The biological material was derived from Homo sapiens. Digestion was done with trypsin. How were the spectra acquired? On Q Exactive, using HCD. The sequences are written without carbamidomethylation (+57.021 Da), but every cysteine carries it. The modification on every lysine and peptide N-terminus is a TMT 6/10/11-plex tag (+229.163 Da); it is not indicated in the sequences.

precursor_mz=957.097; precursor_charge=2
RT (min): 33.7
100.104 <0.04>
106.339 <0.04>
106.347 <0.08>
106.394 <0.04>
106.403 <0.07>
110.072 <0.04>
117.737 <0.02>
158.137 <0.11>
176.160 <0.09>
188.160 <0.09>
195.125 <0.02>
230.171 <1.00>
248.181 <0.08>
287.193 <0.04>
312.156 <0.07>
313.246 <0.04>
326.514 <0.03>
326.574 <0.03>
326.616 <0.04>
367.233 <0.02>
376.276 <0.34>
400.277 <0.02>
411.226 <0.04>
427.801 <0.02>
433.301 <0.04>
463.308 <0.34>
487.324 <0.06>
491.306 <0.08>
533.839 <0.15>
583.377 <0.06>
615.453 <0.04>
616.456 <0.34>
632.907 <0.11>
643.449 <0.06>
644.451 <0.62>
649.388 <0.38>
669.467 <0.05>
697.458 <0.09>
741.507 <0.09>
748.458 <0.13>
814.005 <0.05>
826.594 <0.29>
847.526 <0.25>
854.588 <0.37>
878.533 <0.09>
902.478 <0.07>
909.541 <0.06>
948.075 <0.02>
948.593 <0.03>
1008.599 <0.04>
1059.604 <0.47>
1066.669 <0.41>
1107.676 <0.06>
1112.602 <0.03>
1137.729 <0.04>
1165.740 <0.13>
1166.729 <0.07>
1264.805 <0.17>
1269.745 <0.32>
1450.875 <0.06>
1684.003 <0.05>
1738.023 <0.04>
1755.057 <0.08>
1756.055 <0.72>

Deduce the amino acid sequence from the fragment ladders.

A precursor at m/z 957.097 with charge 2+ means a neutral mass of 1912.179 Da.

The y ions, taken from the C-terminus, build up from water plus a proton (19.018):
y1 376.276: +357.258 = K(+229.16)
y2 463.308: +87.032 = S
y3 649.388: +186.080 = W
y4 748.458: +99.070 = V
y5 847.526: +99.068 = V
y7 1059.604: +212.078 = a gap, perhaps D + P
y9 1269.745: +210.141 = a gap, perhaps L/I + P
The gap from the last y ion to the whole peptide (MH+) is 643.44, which corresponds to a gap, perhaps G + K(+229.16), after taking off the terminal +229.16

b series | from N-terminus | start H+ (1.007):
b1 287.193: +286.186 = G with the terminal +229.16
b2 644.451: +357.258 = K(+229.16)
b3 741.507: +97.056 = P
b4 854.588: +113.081 = L/I
b6 1066.669: +212.081 = a gap, perhaps D + P
b7 1165.740: +99.071 = V
b8 1264.805: +99.065 = V
b9 1450.875: +186.070 = W
From the last b ion up to MH+ less water: 444.30 = a gap, perhaps K(+229.16) + S

Reading, N- to C-terminus: GKPL[gap 212.081]VVWSK (unresolved stretches are given as masses). L is written for L/I.

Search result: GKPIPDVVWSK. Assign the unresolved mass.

212.081 Da is PD, whose residues add up to 212.080.
Calculated mass 1912.175 Da; observed 1912.179 Da.

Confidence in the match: 0.99
Explained peaks: 230.171 (whole tag), 287.193 (b1), 312.156 (int PDV), 376.276 (y1), 411.226 (int PDVV), 463.308 (y2), 533.839 (b6++), 583.377 (b7++), 616.456 (a2), 632.907 (b8++), 644.451 (b2), 649.388 (y3), 741.507 (b3), 748.458 (y4), 814.005 (y10++), 826.594 (a4), 847.526 (y5), 854.588 (b4), 948.593 (parent-NH3++), 1059.604 (y7), 1066.669 (b6), 1165.740 (b7), 1264.805 (b8), 1269.745 (y9), 1450.875 (b9)